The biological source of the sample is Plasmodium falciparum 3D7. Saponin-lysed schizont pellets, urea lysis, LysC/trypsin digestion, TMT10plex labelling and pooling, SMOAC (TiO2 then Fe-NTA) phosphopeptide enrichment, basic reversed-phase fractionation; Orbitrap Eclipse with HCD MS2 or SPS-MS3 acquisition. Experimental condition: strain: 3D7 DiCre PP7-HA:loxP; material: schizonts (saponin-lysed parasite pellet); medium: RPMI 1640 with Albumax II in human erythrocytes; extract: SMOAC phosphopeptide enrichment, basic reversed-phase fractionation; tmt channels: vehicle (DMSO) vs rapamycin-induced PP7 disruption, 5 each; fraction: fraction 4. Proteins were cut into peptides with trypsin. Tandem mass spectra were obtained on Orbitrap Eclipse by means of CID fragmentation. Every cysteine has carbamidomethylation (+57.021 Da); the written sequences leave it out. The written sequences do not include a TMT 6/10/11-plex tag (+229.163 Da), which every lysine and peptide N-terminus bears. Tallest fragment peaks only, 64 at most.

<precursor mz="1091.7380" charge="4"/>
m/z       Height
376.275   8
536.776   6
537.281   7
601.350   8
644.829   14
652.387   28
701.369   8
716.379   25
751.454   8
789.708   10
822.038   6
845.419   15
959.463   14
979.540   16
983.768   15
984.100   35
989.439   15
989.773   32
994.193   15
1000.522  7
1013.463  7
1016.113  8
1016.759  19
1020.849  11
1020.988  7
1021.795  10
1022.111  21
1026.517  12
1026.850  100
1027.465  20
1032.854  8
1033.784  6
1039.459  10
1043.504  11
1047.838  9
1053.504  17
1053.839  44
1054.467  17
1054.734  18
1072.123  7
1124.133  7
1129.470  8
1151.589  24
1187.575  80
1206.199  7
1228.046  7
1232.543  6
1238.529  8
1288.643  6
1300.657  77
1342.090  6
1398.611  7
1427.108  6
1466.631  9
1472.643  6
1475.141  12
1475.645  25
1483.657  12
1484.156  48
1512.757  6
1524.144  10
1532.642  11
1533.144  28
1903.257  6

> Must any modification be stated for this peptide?
Yes, this peptide has phosphorylation on S24.

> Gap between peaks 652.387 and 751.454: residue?
The observed gap, 99.067, agrees with the residue mass of valine (V), 99.068.

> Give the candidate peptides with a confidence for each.
* GSINDENLDIPNNCDTSHNNNNNS[Phospho]IHGDNNVFEK (high)
* GSINDENLDIPNNCDTS[Phospho]HNNNNNSIHGDNNVFEK (very low)
The site of the modification is ambiguous.

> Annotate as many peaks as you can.
- b9, 1187.575
- b10, 1300.657
- y3, 652.387
- y24^2 isotope, 1533.144
- b5, 716.379
- y8, 1151.589
- y6, 979.540
- b6, 845.419
- b7, 959.463
- y9^2, 644.829
- y24-H3PO4^2, 1483.657
- y24^2, 1532.642
- y1, 376.275
- y4, 751.454
- b4, 601.350
- y10^2, 701.369
- y16-H3PO4^2, 1020.988
- b23^2, 1398.611
- y22^2, 1427.108
- y19^2, 1232.543
- y9, 1288.643
- y19^3, 822.038